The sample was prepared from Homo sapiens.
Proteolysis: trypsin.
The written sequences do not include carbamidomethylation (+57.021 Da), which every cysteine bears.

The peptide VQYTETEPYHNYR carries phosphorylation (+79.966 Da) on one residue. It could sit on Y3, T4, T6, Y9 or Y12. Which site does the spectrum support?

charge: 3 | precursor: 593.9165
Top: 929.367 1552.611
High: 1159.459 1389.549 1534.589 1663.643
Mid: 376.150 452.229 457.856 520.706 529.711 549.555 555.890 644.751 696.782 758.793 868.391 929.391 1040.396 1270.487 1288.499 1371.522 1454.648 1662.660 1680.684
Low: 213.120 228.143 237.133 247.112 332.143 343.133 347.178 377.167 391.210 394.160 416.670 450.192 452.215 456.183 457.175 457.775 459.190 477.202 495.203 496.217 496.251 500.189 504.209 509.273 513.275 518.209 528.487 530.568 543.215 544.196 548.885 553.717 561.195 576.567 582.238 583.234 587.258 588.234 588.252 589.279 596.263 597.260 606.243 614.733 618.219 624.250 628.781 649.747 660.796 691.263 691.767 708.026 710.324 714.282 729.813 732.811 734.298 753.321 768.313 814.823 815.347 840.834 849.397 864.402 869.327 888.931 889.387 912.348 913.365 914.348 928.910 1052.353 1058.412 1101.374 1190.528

VQYTETEPY[+79.9663]HNYR, modified at Y9. What is seen for y7^2 at 529.711, y6 at 929.367 and y7 at 1058.412 fits Y9 and does not fit T6. The assignment to Y9 agrees with y3 at 452.229 and y4 at 589.279, while the assignment to Y12 does not. For y6 at 929.367, y8 at 1159.459 and y9 at 1288.499, Y9 gives a match and placement on T4 gives none.

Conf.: high, 99%
Peaks accounted for: 452.229 is y3; 589.279 is y4; 929.367 is y6; 1058.412 is y7; 529.711 is y7^2; 1159.459 is y8; 1288.499 is y9; 644.751 is y9^2; 1389.549 is y10; 1552.611 is y11; 518.209 is y11^3; 1680.684 is y12; 840.834 is y12^2; 912.348 is y6-NH3; 1040.396 is y7-H2O; 520.706 is y7-H2O^2; 1270.487 is y9-H2O; 1371.522 is y10-H2O; 1534.589 is y11-H2O; 1662.660 is y12-H2O; 1663.643 is y12-NH3; 588.234 is prec-NH3^3; 332.143 is internal TET; 376.150 is internal YTE-H2O; 394.160 is internal YTE